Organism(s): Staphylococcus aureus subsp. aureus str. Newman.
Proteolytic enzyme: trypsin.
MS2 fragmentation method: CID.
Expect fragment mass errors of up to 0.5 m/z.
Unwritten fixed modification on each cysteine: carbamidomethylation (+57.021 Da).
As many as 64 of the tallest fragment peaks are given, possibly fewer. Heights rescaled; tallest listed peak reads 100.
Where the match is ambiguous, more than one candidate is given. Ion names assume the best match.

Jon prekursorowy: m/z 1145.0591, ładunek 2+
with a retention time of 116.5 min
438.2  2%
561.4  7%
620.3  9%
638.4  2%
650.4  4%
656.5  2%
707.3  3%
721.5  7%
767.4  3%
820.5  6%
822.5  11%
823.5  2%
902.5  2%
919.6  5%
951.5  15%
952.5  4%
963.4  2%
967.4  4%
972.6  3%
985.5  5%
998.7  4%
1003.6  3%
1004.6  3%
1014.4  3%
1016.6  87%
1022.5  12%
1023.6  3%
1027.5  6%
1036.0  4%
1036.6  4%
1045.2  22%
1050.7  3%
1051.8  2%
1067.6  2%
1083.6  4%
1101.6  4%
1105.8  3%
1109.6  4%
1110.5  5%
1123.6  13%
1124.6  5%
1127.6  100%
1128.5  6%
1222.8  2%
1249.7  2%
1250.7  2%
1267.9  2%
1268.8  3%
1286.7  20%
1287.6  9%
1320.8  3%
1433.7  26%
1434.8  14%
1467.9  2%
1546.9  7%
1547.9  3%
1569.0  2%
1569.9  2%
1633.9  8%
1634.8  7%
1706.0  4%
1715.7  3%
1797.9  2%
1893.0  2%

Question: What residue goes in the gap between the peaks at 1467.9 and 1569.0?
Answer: The residue matching the gap of 101.1 is threonine (T), residue mass 101.0.

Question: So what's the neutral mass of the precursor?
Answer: Mass (neutral) 2288.104 Da, computed as (m/z − 1.00728) × 2.

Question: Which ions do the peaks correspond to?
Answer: y5 620.3; b7-H2O 638.4; b7 656.5; y6 721.5; y7 822.5; y7 iso1 823.5; y8 951.5; y8 iso1 952.5; b10 1003.6; y9-H2O 1004.6; y9 1022.5; y9 iso1 1023.6; y19²⁺ 1045.2; y20²⁺ 1101.6; y10 1123.6; y10 iso1 1124.6; b12-H2O 1249.7; b12-H2O iso1 1250.7; y11 1286.7; y11 iso1 1287.6; b13-H2O 1320.8; y12 1433.7; y12 iso1 1434.8; b14 1467.9; y13 1546.9; y13 iso1 1547.9; b15 1569.0; b15 iso1 1569.9; y14 1633.9; y14 iso1 1634.8; b17 1797.9; y17 1893.0

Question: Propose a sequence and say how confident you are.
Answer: SLPVSTASLFYTAETTQDAMR (very high)